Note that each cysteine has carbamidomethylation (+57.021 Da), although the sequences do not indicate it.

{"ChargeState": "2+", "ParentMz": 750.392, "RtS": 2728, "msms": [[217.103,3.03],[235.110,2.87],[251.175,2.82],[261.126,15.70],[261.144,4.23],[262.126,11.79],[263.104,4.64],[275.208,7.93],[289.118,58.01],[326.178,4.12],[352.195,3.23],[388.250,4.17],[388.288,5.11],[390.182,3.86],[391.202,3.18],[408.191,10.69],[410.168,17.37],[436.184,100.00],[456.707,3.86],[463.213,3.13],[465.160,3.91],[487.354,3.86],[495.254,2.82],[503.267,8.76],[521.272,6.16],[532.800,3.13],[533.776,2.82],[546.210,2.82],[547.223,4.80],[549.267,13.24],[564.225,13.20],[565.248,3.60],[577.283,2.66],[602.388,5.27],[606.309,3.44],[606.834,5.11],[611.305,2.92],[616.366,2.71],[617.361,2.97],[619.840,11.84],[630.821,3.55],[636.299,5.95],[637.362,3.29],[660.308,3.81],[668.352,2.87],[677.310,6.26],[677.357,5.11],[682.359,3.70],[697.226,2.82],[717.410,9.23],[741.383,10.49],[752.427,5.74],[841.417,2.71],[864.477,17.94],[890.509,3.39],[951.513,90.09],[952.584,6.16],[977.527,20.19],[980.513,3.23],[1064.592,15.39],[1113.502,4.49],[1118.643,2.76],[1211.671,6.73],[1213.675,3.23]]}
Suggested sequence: [Delta:H(2)C(2)]-FDFISFDDVIKK - 45% / [Delta:H(2)C(2)]-FDFISFDDVLKK - 45%
Leucine and isoleucine cannot be told apart here.
Annotation, taking the likeliest candidate: 436.184: b3, 951.513: y8, 289.118: b2, 864.477: y7, 261.126: a2, 1064.592: y9, 549.267: b4, 408.191: a3, 741.383: parent-H2O^2+, 717.410: y6, 275.208: y2, 1211.671: y10, 521.272: a4, 636.299: b5, 602.388: y5, 388.288: y3, 465.160: SFDD internal, 487.354: y4, 463.213: DFIS internal, 532.800: y9^2+, 495.254: FISF internal

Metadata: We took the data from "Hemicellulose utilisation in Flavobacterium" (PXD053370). Organism of origin: Flavobacterium sp. F52. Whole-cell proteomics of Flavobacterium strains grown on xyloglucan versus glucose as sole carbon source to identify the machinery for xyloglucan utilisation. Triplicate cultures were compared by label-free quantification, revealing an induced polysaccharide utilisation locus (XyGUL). Sample details: strain: DSM2064 (UW101); material: whole cells; medium: minimal A medium with xyloglucan. Cleavage enzyme: trypsin. The experiment used Orbitrap Fusion as its mass spectrometer.